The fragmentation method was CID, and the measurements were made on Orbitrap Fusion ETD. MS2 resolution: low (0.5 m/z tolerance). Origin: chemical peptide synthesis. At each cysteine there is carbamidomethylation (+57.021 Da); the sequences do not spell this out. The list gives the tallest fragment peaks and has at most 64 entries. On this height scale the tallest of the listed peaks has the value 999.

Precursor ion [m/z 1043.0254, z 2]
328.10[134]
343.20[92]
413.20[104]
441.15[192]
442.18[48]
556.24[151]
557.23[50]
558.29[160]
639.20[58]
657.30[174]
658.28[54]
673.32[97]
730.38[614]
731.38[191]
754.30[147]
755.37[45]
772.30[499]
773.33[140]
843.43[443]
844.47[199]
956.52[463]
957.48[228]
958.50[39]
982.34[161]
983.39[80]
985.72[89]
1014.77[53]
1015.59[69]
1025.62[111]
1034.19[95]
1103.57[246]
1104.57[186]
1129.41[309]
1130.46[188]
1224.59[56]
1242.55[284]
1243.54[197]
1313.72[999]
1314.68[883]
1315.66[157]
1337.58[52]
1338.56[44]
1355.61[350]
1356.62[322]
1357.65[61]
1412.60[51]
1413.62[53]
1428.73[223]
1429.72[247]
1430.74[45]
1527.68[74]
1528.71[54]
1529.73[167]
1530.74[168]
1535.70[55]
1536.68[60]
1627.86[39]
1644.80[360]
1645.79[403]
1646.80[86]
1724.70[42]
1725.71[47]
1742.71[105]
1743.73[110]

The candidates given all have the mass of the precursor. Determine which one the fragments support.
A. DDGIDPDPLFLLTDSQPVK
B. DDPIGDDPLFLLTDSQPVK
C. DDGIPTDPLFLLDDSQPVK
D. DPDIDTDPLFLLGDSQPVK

D fits best.

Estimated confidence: confident
Marked peaks:
y3 +PVK	343.20
y5 +SQ	558.29
y6 +D	673.32
y7 +G	730.38
y8 +L	843.43
y9 +L	956.52
y10 +F	1103.57
y12 +PL	1313.72
y13 +D	1428.73
y14 +T	1529.73
y15 +D	1644.80
y18^2 +PDI	985.72
b3 +DPD	328.10
b4 +I	441.15
b5 +D	556.24
b7 +TD	772.30
b9 +PL	982.34
b10 +F	1129.41
b11 +L	1242.55
b12 +L	1355.61
b13 +G	1412.60
b14 +D	1527.68
b16 +SQ	1742.71
y15-NH3	1627.86
b6-H2O	639.20
b7-H2O	754.30
b11-H2O	1224.59
b12-H2O	1337.58
b16-H2O	1724.70
a4	413.20
b6 or y12^2	657.30
precursor-H2O^2	1034.19
b4 iso1	442.18
b5 iso1	557.23
y7 iso1	731.38
b7-H2O iso1	755.37
b7 iso1	773.33
y8 iso1	844.47
y9 iso1	957.48
b9 iso1	983.39
y10 iso1	1104.57
b10 iso1	1130.46
b11 iso1	1243.54
y12 iso1	1314.68
b12-H2O iso1	1338.56
b12 iso1	1356.62
b13 iso1	1413.62
y13 iso1	1429.72
b14 iso1	1528.71
y14 iso1	1530.74
y15 iso1	1645.79
b16 iso1	1743.73